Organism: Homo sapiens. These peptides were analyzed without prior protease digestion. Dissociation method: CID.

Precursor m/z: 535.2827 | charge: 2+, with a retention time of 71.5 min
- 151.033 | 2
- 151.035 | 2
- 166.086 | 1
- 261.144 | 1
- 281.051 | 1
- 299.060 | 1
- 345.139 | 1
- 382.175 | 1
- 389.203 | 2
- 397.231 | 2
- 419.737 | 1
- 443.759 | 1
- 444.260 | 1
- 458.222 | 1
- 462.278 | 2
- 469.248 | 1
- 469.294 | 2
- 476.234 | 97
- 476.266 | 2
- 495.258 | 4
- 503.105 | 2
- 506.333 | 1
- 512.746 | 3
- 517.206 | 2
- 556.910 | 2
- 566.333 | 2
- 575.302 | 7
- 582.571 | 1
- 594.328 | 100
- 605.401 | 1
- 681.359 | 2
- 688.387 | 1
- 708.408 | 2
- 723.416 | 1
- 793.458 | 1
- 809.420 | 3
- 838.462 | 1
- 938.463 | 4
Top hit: FYALVSQEL
Conf.: 0.99
Modifications: none
Calculated mass: 1068.5492 Da
Error: +1.6 ppm
Protein match: E3 ubiquitin-protein ligase TRIP12 (TRIP12, Q14669)
Protein positions: 1634-1642
Neutral mass: 1068.551 Da
Order not shown by the fragments: F1-A3
Ion assignments: 261.144 = y2 | 345.139 = int(SQE) | 382.175 = b3 | 389.203 = y3 | 458.222 = y4-H2O | 476.234 = y4 | 495.258 = b4 | 566.333 = a5 | 575.302 = y5 | 594.328 = b5 | 681.359 = b6 | 688.387 = y6 | 809.420 = b7 | 938.463 = b8